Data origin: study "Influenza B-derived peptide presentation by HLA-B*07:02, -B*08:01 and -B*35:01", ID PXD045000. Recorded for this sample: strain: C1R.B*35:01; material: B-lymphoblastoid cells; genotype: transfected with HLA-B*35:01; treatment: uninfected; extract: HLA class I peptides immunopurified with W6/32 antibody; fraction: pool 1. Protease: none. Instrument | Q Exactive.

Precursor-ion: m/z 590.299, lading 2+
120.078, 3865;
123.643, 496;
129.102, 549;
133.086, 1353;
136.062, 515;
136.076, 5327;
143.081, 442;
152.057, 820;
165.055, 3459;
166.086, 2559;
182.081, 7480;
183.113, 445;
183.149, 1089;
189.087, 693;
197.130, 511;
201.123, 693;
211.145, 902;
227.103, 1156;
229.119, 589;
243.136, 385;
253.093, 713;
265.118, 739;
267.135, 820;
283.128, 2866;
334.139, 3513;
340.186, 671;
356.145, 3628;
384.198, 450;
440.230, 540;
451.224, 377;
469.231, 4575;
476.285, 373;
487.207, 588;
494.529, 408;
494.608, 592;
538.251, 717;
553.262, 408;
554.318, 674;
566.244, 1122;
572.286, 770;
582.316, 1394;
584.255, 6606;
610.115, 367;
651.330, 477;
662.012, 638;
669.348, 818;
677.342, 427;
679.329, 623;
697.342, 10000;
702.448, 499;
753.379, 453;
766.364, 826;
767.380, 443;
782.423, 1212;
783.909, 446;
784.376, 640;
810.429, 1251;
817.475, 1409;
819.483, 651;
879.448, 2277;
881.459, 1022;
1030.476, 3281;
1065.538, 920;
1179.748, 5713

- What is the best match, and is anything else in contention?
  - LPEEIDISTY | confident, 99%

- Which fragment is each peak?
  [(136.076, "Y immonium"), (182.081, "y1"), (183.149, "a2"), (211.145, "b2"), (265.118, "y2-H2O"), (283.128, "y2"), (340.186, "b3"), (356.145, "int. PEE"), (451.224, "b4-H2O"), (469.231, "b4"), (487.207, "int. EEID"), (554.318, "a5"), (582.316, "b5"), (584.255, "int. PEEID"), (669.348, "a6"), (679.329, "b6-H2O"), (697.342, "b6"), (810.429, "b7"), (879.448, "b8-H2O")]

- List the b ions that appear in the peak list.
  b2, b3, b4, b5, b6 and b7.